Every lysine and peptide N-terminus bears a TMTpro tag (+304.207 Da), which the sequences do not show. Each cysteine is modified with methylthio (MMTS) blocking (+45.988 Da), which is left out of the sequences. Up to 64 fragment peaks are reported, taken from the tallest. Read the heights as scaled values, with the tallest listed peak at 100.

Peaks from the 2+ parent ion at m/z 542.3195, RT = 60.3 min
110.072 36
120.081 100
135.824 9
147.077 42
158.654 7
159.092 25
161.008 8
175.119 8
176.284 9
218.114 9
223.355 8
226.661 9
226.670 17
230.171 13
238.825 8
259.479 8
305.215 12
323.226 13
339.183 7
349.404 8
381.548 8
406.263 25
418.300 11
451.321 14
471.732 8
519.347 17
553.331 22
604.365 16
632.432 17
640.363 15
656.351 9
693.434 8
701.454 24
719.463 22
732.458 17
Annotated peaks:
immonium F: 120.081
y1: 147.077
y2: 218.114
whole tag: 305.215
b1: 406.263
b2: 519.347
b3: 632.432
b4-H2O: 701.454
b4: 719.463
Leading candidate: TLLSFAQ
Match confidence: 0.99
Alternative assignments: nothing close
Modified residues: only the fixed ones
Calculated monoisotopic mass: 1082.6297 Da
Matched intensity: 45%
Bond coverage: 6 of 6
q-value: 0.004
From protein: BAR/IMD domain-containing adapter protein 2-like 1 (BAIAP2L1, Q9UHR4)
Protein positions: 357-363
Termini: one end was not made by the enzyme
Order not shown by the fragments: none

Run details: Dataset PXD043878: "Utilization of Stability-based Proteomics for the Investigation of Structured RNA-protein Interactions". Taxon: Homo sapiens. Sample conditions: strain: LNCaP; material: nuclear lysate. The enzyme used for digestion was trypsin. Spectra were recorded on Orbitrap Exploris 480 using HCD fragmentation.